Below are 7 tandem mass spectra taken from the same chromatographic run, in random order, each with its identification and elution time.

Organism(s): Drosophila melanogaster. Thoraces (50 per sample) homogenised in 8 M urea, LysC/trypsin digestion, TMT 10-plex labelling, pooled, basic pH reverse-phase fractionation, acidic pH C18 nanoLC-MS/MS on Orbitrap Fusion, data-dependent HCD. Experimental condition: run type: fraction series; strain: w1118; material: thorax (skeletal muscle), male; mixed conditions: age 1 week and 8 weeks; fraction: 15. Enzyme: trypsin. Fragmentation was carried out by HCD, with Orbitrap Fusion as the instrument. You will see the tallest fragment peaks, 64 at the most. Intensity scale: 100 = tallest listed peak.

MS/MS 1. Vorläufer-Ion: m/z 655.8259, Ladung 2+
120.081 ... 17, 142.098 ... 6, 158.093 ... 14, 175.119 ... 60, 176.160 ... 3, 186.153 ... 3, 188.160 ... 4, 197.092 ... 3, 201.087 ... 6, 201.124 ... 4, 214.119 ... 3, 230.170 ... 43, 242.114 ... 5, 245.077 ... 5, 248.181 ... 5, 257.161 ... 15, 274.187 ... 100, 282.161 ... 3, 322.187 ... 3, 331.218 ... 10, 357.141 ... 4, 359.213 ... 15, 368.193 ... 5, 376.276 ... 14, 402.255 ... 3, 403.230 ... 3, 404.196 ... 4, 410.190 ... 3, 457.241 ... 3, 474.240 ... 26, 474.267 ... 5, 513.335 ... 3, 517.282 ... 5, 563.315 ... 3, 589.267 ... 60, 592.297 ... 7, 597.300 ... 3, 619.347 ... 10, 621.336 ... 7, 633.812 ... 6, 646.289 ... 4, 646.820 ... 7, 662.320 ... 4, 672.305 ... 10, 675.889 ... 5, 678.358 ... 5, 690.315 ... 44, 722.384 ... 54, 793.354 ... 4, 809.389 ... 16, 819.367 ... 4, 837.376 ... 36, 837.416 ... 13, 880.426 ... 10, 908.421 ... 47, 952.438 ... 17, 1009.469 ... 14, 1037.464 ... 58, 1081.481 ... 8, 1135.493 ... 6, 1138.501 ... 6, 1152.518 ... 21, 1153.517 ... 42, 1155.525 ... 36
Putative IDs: {"(tmt)-EDDTFAEVR": "very high, 99%"}
Peak identities: y1 at 175.119, y2 at 274.187, y3 at 403.230, y4 at 474.267, y5 at 621.336, y6 at 722.384, y7 at 837.416, y8 at 952.438, b1 at 359.213, b2 at 474.240, b3 at 589.267, b4 at 690.315, b5 at 837.376, b6 at 908.421, b7 at 1037.464, y1-NH3 at 158.093, y2-NH3 at 257.161, y4-NH3 at 457.241, b4-H2O at 672.305, b5-H2O at 819.367, a1 at 331.218, a4 at 662.320, a5 at 809.389, a6 at 880.426, a7 at 1009.469, prec-H2O(2+) at 646.820, internal-AE at 201.087, F immonium at 120.081, tag ion at 230.170
Eluted at 37.4 min

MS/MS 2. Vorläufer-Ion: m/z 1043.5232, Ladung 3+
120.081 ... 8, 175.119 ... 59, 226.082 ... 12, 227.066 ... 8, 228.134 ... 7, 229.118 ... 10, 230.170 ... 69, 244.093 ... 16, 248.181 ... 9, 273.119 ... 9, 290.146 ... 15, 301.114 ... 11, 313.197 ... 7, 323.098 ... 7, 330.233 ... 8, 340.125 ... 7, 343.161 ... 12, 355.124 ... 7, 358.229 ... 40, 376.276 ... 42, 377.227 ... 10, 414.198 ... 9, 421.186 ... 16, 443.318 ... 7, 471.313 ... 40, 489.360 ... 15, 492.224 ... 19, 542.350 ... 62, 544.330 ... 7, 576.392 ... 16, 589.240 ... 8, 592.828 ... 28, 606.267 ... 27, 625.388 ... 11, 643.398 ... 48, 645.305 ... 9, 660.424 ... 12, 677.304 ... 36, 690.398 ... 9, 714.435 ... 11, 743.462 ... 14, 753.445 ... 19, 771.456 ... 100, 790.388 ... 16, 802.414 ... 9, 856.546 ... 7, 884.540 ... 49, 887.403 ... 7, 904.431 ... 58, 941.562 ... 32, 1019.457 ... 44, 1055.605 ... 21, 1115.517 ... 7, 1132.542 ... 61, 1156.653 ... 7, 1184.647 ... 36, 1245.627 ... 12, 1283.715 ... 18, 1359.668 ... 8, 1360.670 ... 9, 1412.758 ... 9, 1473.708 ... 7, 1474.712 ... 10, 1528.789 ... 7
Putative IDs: {"(tmt)-QLATQLGNEVEDQNNILDNLANAMDR": "very high, 99%"}
Peak identities: y1 at 175.119, y2 at 290.146, y3 at 421.186, y4 at 492.224, y5 at 606.267, y6 at 677.304, y7 at 790.388, y8 at 904.431, y9 at 1019.457, y10 at 1132.542, y11 at 1245.627, y12 at 1359.668, y13 at 1473.708, b1 at 358.229, b2 at 471.313, b3 at 542.350, b4 at 643.398, b5 at 771.456, b6 at 884.540, b7 at 941.562, b8 at 1055.605, b9 at 1184.647, b10 at 1283.715, b11 at 1412.758, y2-NH3 at 273.119, y5-NH3 at 589.240, y8-NH3 at 887.403, y10-NH3 at 1115.517, b4-H2O at 625.388, b5-H2O at 753.445, a1 at 330.233, a2 at 443.318, a5 at 743.462, a6 at 856.546, a9 at 1156.653, internal-NE-H2O at 226.082, internal-NI at 228.134, internal-EV at 229.118, internal-NE at 244.093, internal-GNE at 301.114, internal-NEV at 343.161, internal-LGNE at 414.198, tag ion at 230.170, y12 iso1 at 1360.670, y13 iso1 at 1474.712
Eluted at 124.9 min

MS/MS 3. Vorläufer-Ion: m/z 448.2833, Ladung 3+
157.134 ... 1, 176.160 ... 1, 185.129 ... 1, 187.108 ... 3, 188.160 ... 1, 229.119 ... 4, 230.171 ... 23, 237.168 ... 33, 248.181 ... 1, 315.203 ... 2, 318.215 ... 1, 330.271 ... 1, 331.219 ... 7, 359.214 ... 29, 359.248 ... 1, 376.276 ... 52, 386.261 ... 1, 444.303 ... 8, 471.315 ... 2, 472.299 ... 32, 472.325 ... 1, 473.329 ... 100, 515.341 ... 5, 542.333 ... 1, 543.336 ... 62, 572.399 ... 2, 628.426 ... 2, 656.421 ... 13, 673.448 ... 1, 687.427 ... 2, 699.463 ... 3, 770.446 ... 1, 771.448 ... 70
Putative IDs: {"(tmt)-EIAIDVPK(tmt)": "very high, 99%"}
Peak identities: y1 at 376.276, y2 at 473.329, y2(2+) at 237.168, y3 at 572.399, y4 at 687.427, b1 at 359.214, b2 at 472.299, b3 at 543.336, b4 at 656.421, b5 at 771.448, y1-NH3 at 359.248, a1 at 331.219, a2 at 444.303, a3 at 515.341, a4 at 628.426, internal-IA-CO at 157.134, internal-IA at 185.129, internal-ID at 229.119, tag ion at 230.171
Eluted at 70.4 min

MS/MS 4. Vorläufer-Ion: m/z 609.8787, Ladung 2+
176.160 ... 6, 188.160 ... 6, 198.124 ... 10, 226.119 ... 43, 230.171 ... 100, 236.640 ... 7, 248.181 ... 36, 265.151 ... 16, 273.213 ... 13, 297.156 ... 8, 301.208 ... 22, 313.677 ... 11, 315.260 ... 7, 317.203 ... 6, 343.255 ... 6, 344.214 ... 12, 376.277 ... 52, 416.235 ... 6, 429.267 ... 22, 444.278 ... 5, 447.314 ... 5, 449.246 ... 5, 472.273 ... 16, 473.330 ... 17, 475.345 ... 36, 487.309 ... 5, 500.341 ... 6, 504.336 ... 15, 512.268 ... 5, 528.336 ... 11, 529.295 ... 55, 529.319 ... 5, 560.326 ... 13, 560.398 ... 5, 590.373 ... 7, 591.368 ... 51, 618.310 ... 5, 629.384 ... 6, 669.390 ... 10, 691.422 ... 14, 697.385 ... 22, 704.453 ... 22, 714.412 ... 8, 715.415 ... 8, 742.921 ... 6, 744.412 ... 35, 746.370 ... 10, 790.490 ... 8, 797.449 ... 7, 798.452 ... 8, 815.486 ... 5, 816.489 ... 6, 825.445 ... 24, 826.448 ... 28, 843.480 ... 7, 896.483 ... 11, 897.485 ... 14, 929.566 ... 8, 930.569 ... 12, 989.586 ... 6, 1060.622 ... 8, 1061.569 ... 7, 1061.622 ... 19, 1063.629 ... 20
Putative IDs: {"(tmt)-AQVTDVK(tmt)": "very high, 99%"}
Peak identities: y1 at 376.277, y2 at 475.345, y3 at 590.373, y4 at 691.422, y5 at 790.490, b1 at 301.208, b2 at 429.267, b3 at 528.336, b4 at 629.384, b5 at 744.412, b6 at 843.480, b6-NH3 at 826.448, a1 at 273.213, a3 at 500.341, a6 at 815.486, tag ion at 230.171
Eluted at 35.0 min

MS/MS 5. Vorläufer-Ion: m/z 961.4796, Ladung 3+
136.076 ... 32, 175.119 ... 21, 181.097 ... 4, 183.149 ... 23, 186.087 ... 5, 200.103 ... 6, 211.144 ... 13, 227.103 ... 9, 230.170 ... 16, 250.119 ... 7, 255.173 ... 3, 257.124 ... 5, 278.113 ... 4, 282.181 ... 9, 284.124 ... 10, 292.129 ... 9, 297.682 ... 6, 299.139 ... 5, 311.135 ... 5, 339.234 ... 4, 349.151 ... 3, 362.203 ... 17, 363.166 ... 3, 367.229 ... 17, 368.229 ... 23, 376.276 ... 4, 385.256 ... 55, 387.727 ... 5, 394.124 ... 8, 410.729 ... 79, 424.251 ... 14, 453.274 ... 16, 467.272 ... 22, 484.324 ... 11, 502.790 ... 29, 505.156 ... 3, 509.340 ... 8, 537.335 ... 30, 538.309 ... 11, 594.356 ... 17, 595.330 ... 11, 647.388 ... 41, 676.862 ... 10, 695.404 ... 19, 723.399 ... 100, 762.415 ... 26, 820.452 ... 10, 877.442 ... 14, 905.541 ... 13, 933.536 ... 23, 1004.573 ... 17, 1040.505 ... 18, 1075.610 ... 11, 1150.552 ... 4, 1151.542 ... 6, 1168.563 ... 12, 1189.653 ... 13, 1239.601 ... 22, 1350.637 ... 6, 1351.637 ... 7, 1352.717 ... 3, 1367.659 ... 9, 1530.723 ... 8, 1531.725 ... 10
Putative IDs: {"(tmt)-HGLGEPIAANYYQAQYDDYVPIR": "very high, 99%"}
Peak identities: y1 at 175.119, y3 at 385.256, y4 at 484.324, y5 at 647.388, y6 at 762.415, y7 at 877.442, y8 at 1040.505, y9 at 1168.563, y10 at 1239.601, y11 at 1367.659, y12 at 1530.723, b1 at 367.229, b2 at 424.251, b3 at 537.335, b4 at 594.356, b4(2+) at 297.682, b5 at 723.399, b5(2+) at 362.203, b6 at 820.452, b6(2+) at 410.729, b7 at 933.536, b7(2+) at 467.272, b8 at 1004.573, b8(2+) at 502.790, b9 at 1075.610, b9(2+) at 538.309, b10 at 1189.653, b10(2+) at 595.330, b11 at 1352.717, b11(2+) at 676.862, y3-NH3 at 368.229, y9-H2O at 1150.552, y9-NH3 at 1151.542, y11-NH3 at 1350.637, a1 at 339.234, a3 at 509.340, a5 at 695.404, a7 at 905.541, internal-PI-CO at 183.149, internal-AN at 186.087, internal-QA at 200.103, internal-PI at 211.144, internal-EP at 227.103, internal-NY-CO at 250.119, internal-AAN at 257.124, internal-NY at 278.113, internal-PIA at 282.181, internal-GEP at 284.124, internal-YQ at 292.129, internal-ANY at 349.151, internal-YQA at 363.166, internal-YDD at 394.124, Y immonium at 136.076, tag ion at 230.170, y11-NH3 iso1 at 1351.637, y12 iso1 at 1531.725
Eluted at 81.5 min

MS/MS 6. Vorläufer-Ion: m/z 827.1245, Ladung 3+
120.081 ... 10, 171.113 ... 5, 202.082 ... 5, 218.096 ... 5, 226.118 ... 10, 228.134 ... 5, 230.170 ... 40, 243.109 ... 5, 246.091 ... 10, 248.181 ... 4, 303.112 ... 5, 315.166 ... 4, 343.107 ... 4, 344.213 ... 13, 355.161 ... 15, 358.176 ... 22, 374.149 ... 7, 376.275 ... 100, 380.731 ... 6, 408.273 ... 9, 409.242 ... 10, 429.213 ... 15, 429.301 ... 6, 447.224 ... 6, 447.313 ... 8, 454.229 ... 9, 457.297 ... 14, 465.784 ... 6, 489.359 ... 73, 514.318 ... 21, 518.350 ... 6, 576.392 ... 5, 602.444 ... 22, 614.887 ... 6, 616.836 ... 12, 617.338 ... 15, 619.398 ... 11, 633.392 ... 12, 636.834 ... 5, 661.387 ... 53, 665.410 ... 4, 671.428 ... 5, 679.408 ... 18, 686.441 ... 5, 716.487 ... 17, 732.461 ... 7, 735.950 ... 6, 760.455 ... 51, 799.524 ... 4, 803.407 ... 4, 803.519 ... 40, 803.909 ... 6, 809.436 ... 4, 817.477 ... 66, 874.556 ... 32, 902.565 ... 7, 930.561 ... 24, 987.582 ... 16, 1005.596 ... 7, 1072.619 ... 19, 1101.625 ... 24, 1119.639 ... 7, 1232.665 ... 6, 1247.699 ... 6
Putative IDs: {"(tmt)-NIGFVGLGNMGANMASNLIK(tmt)": "very high, 99%"}
Peak identities: y1 at 376.275, y2 at 489.359, y3 at 602.444, y4 at 716.487, y5 at 803.519, y6 at 874.556, y7 at 1005.596, y8 at 1119.639, y10 at 1247.699, b1 at 344.213, b2 at 457.297, b3 at 514.318, b4 at 661.387, b5 at 760.455, b6 at 817.477, b7 at 930.561, b8 at 987.582, b9 at 1101.625, b10 at 1232.665, a2 at 429.301, a4 at 633.392, a5 at 732.461, a7 at 902.565, internal-IG at 171.113, internal-SN at 202.082, internal-NM-CO at 218.096, internal-NL at 228.134, internal-GAN at 243.109, internal-NM at 246.091, internal-GNM at 303.112, internal-SNL at 315.166, internal-NMGA at 374.149, F immonium at 120.081, tag ion at 230.170
Eluted at 130.1 min

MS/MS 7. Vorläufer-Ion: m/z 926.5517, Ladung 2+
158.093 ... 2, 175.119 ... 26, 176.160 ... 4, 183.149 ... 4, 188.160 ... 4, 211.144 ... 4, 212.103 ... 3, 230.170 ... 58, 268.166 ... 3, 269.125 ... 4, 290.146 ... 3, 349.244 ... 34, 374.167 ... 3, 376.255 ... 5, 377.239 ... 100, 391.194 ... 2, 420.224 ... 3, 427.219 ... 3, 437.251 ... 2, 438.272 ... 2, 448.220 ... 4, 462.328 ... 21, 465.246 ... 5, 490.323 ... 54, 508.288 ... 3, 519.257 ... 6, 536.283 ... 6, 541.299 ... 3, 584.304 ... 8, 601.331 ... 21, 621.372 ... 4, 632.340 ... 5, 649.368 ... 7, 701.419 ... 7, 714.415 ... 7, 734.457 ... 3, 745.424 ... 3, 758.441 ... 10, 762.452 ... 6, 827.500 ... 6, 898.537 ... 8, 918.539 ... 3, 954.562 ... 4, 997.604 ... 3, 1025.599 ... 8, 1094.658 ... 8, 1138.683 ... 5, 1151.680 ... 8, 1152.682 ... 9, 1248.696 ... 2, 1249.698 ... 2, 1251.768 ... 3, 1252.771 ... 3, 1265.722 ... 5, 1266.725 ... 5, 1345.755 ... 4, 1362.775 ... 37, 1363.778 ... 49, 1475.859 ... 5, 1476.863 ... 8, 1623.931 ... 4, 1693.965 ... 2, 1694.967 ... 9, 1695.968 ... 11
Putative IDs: {"(tmt)-FLPNGPVALLPLTDR": "very high, 99%"}
Peak identities: y1 at 175.119, y2 at 290.146, y3 at 391.194, y5 at 601.331, y6 at 714.415, y7 at 827.500, y8 at 898.537, y9 at 997.604, y10 at 1094.658, y11 at 1151.680, y12 at 1265.722, y13 at 1362.775, y14 at 1475.859, b1 at 377.239, b2 at 490.323, b4 at 701.419, b5 at 758.441, b7 at 954.562, b8 at 1025.599, b9 at 1138.683, b10 at 1251.768, y1-NH3 at 158.093, y3-NH3 at 374.167, y5-NH3 at 584.304, y12-NH3 at 1248.696, y13-NH3 at 1345.755, a1 at 349.244, a2 at 462.328, internal-LP-CO at 183.149, internal-LP at 211.144, internal-PN at 212.103, internal-PVA at 268.166, internal-PNG at 269.125, internal-PLTD at 427.219, internal-PNGPV at 465.246, internal-PNGPVA at 536.283, tag ion at 230.170, y11 iso1 at 1152.682, y12-NH3 iso1 at 1249.698, b10 iso1 at 1252.771, y12 iso1 at 1266.725, y13 iso1 at 1363.778, y14 iso1 at 1476.863
Eluted at 133.2 min